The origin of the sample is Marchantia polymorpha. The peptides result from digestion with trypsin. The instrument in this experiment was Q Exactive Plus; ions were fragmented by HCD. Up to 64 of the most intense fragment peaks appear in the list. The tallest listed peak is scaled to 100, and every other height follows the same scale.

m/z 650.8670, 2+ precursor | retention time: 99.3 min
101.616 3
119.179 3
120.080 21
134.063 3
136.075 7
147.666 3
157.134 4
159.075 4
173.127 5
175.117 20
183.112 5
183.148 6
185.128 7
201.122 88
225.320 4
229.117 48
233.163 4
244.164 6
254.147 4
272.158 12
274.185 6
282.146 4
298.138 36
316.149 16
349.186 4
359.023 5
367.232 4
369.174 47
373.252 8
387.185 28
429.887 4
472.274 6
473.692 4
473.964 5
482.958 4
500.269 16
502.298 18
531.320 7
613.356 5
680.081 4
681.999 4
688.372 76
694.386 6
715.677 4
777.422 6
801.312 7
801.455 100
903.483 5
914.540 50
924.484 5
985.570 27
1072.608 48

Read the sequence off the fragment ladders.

Precursor m/z 650.8670, charge 2+, neutral mass 1299.719 Da.

y ions, from the C-terminus, starting at water plus a proton (19.018):
y1 175.117: +156.099 = R
y2 274.185: +99.068 = V
y3 373.252: +99.067 = V
y4 502.298: +129.046 = E
y5 688.372: +186.074 = W
y6 801.455: +113.083 = L/I
y7 914.540: +113.085 = L/I
y8 985.570: +71.030 = A
y9 1072.608: +87.038 = S
Delta (MH+ - last y): 228.12 = a mass that would fit D + L/I, or E + V

Reading the b ions from the N-terminus, with a proton (1.007) as the start:
b2 229.117: +228.110 = a mass that would fit D + L/I, or E + V, or M + P
b3 316.149: +87.032 = S
b4 387.185: +71.036 = A
b5 500.269: +113.084 = L/I
b6 613.356: +113.087 = L/I

Together the steps give <gap 228.110>SALLWEVVR, with each open stretch written as its mass. Leu and Ile weigh the same, so both are written L.

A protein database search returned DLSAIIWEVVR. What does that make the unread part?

228.110 = DL (calculated 228.111)
Total: 1299.719 Da calculated, 1299.719 Da from the precursor.

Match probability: 0.99
Ions assigned:
* 157.134 = AI-CO internal
* 159.075 = SA internal
* 175.117 = y1
* 185.128 = AI internal
* 201.122 = a2
* 229.117 = b2
* 254.147 = LSA-H2O internal
* 272.158 = LSA internal
* 274.185 = y2
* 298.138 = b3-H2O
* 316.149 = b3
* 369.174 = b4-H2O
* 373.252 = y3
* 387.185 = b4
* 472.274 = a5
* 500.269 = b5
* 502.298 = y4
* 613.356 = b6
* 688.372 = y5
* 801.455 = y6
* 914.540 = y7
* 985.570 = y8
* 1072.608 = y9